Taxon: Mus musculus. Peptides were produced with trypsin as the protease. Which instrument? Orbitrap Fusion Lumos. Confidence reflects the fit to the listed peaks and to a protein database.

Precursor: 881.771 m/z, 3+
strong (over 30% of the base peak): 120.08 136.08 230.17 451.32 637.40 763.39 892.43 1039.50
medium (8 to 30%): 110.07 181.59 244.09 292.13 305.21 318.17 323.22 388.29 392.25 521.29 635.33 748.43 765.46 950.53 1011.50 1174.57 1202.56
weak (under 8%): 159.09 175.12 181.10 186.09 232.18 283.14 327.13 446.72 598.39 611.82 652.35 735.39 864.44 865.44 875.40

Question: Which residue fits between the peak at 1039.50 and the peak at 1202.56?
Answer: The spacing comes out at 163.06. That corresponds to tyrosine (Y), residue mass 163.06.

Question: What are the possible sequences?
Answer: [+304.2071]-SENQEFYQDTFGQQWK[+304.2071]
Match confidence: 99%
Also possible: none found

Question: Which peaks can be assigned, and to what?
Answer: 120.08 imm F; 136.08 imm Y; 159.09 imm W; 186.09 int. GQ; 244.09 int. EN; 292.13 int. YQ; 305.21 cleaved tag; 392.25 b1; 451.32 y1; 521.29 b2; 635.33 b3; 637.40 y2; 735.39 a4; 748.43 y3-NH3; 763.39 b4; 765.46 y3; 864.44 a5; 865.44 a5 M+1; 875.40 b5-NH3; 892.43 b5; 950.53 y5; 1011.50 a6; 1039.50 b6; 1174.57 a7; 1202.56 b7

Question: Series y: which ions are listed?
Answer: y1, y2, y3 and y5.